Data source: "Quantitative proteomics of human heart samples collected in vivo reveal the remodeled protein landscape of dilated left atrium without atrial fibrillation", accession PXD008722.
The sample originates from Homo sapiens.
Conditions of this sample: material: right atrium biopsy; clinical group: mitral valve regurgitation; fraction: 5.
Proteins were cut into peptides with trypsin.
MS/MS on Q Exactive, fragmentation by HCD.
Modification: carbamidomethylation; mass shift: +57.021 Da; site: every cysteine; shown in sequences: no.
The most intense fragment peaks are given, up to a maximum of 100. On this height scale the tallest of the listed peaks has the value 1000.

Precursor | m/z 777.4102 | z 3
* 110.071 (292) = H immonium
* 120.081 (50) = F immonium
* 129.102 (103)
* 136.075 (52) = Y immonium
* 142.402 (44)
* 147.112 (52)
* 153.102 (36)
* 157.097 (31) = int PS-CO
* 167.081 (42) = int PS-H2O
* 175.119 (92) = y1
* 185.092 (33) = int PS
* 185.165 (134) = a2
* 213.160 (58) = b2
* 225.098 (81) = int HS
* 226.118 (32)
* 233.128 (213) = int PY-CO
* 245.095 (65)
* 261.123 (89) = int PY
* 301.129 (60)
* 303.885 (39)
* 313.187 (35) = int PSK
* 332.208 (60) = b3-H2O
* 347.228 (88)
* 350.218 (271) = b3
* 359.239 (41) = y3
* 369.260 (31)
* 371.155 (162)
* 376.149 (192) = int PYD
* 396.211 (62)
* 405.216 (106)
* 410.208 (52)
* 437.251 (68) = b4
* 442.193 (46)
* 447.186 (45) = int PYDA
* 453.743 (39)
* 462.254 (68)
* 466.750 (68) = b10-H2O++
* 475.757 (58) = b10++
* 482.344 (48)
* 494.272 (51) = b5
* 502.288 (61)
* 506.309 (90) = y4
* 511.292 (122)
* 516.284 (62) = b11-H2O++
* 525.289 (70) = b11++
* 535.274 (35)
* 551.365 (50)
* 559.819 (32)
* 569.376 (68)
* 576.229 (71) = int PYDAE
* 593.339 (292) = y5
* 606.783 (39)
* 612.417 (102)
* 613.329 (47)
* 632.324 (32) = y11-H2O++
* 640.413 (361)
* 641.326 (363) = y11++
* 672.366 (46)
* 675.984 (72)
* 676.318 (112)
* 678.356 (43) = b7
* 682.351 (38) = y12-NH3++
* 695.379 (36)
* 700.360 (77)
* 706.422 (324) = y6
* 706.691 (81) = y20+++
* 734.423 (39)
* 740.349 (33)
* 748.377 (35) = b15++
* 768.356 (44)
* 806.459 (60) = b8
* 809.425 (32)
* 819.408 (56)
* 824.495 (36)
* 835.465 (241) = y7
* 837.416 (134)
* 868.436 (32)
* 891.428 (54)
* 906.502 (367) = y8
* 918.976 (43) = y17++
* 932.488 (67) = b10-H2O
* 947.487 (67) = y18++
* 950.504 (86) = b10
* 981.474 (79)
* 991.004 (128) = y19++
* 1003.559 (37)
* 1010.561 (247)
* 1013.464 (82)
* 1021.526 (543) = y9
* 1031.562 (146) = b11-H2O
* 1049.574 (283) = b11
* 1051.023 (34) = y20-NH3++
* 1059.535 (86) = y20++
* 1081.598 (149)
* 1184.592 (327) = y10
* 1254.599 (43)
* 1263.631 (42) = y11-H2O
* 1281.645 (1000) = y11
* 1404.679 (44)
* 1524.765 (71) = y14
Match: LVHSGPSKGSVPYDAELSFALR (confidence 99%)
Molecular formula: C105H164N28O32 | Calculated monoisotopic mass: 2329.2066 Da | Error: +0.9 ppm | Intensity explained: 67% | Taxon: Homo sapiens | Neutral mass: 2329.209 Da